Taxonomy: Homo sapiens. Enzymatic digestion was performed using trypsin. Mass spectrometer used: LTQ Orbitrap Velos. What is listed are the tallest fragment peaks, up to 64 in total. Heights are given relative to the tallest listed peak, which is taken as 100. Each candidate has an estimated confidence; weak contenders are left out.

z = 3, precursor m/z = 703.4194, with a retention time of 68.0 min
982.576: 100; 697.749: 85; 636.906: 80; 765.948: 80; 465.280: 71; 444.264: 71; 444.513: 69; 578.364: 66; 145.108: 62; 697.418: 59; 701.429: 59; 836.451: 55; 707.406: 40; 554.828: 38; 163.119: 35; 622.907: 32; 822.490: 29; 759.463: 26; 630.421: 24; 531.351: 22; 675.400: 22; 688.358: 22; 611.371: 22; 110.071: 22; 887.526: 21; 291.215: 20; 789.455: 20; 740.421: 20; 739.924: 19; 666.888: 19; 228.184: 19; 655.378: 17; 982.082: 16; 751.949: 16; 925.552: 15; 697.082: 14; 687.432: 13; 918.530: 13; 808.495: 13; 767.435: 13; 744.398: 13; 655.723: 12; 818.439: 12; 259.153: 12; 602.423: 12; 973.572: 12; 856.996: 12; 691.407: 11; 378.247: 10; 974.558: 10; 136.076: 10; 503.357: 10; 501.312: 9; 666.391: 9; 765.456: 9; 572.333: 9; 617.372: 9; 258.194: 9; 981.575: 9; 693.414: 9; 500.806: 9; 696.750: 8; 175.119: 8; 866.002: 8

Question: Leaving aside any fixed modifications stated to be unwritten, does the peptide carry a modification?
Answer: Yes; an iTRAQ 4-plex tag on the N-terminus, an iTRAQ 4-plex tag on K2, an iTRAQ 4-plex tag on K7 and an iTRAQ 4-plex tag on K13.

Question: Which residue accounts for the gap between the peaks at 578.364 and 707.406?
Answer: Here the gap is 129.042, a match for glutamate (E) with its residue mass of 129.043.

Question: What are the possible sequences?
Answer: [+144.1021]-NK[+144.1021]VEQLK[+144.1021]EELSSK[+144.1021]
How sure: confident

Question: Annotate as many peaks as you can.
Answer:
p-17^3 697.749
b7^2 636.906
b9^2 765.948
y3 465.280
b5^2 444.264
y4 578.364
intact tag 145.108
p-18^3 697.418
b8^2 701.429
y6 836.451
y5 707.406
y7^2 554.828
b10^2 822.490
b4 759.463
b3 630.421
b2 531.351
y9^2 675.400
y8^2 611.371
b5 887.526
y1 291.215
y11^2 789.455
y10^2+i 740.421
y10^2 739.924
y9-17^2 666.888
y12^2 925.552
y6-18 818.439
b1 259.153
a3 602.423
b11-18^2 856.996
y2 378.247
a2 503.357
internal K[+144.1021]VE 501.312
y9-18^2 666.391
y12^3 617.372
b6^2 500.806
b11^2 866.002